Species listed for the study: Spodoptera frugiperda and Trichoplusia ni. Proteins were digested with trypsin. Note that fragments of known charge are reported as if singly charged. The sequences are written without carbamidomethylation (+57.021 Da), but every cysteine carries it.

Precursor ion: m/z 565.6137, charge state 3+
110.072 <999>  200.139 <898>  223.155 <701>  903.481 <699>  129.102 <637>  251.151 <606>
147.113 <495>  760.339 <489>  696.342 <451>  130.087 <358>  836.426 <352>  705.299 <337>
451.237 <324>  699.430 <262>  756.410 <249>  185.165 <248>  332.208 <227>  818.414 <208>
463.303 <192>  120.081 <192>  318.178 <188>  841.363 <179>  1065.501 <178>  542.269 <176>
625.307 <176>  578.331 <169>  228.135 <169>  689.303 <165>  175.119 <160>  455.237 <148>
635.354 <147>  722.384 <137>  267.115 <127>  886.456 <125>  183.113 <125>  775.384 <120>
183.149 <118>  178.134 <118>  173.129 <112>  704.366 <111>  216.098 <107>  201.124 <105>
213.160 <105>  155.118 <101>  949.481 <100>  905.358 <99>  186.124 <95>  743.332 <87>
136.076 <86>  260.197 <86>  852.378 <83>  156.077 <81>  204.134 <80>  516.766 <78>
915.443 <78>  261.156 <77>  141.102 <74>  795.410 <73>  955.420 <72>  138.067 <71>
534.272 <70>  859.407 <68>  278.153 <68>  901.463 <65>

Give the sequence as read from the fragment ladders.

The precursor ion (m/z 565.6137, charge 3+) has a neutral mass of 1693.819 Da.

With water plus a proton (19.018) as the starting point, the y ladder from the C-terminus reads:
y1 147.113: +128.095 = K
y2 261.156: +114.043 = N
y3 318.178: +57.022 = G
y4 455.237: +137.059 = H
y5 542.269: +87.032 = S
y6 689.303: +147.034 = M(+15.99)
y7 760.339: +71.036 = A
y8 859.407: +99.068 = V
Subtract the last y ion from the whole peptide (MH+): 835.42 = a stretch of undetermined residues

b ladder, starting at 1.007 for a proton, read from the N-terminus:
b2 251.151: +250.144 = possibly H + L/I (order not shown)
b4 463.303: +212.152 = possibly L/I + V (order not shown)
b5 578.331: +115.028 = D
b6 635.354: +57.023 = G
b7 722.384: +87.030 = S
b8 836.426: +114.042 = N

Together the steps give <250.144><212.152>DGSNVAM[Oxidation]SHGNK, with each open stretch written as its mass.

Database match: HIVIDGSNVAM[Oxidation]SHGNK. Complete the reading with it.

250.144: HI, 250.143 by calculation
212.152: VI, 212.152 by calculation
Calculated mass 1693.821 Da; observed 1693.819 Da.

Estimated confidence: almost certain
Marked peaks: immonium H 110.072, y1-H2O 129.102, y1-NH3 130.087, y1 147.113, int IV-CO 185.165, int IV 213.160, a2 223.155, b2 251.151, y2 261.156, y3 318.178, b3-H2O 332.208, y4 455.237, b4 463.303, y5 542.269, b5 578.331, y6-CH4SO 625.307, b6 635.354, y6 689.303, y7-CH4SO 696.342, b7-H2O 704.366, b7 722.384, y7 760.339, y8-CH4SO 795.410, b8-H2O 818.414, b8 836.426, y8 859.407